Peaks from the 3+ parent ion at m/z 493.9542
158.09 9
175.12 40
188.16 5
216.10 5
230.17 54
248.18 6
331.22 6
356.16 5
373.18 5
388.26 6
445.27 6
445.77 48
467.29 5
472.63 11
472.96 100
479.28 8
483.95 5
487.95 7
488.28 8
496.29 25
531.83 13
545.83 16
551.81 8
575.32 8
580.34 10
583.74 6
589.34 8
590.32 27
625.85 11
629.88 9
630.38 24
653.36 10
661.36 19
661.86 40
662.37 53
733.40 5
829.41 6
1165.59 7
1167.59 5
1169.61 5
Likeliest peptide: [TMT6plex]-TSK[TMT6plex]DTVSQR
Confidence: 99%
Mods: a TMT 6/10/11-plex tag on the N-terminus and a TMT 6/10/11-plex tag on K3; Molecular formula: C56[13C]8H112N16[15N]2O21; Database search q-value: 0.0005; From protein: AP-2 complex subunit alpha-2 (Ap2a2, P17427)
Annotation: [(158.09, "y1-NH3"), (175.12, "y1"), (230.17, "cleaved tag"), (331.22, "b1"), (373.18, "y3-NH3"), (388.26, "b3^2"), (445.77, "b4^2"), (487.95, "p-H2O^3"), (488.28, "p-H2O^3 iso1"), (496.29, "b5^2"), (545.83, "b6^2"), (575.32, "y8^2"), (580.34, "b7-H2O^2"), (589.34, "b7^2"), (590.32, "y5"), (661.36, "int. SK[TMT6plex]DT")]

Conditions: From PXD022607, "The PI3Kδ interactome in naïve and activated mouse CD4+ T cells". organism=Mus musculus. The sample: material: CD4+ T cell blasts; extract: streptavidin affinity purification; mixed: p110δ-AviTag vs control pull-down, unstimulated vs TCR-stimulated. Digestion: trypsin. Precursors were fragmented using HCD; instrument: Q Exactive Plus.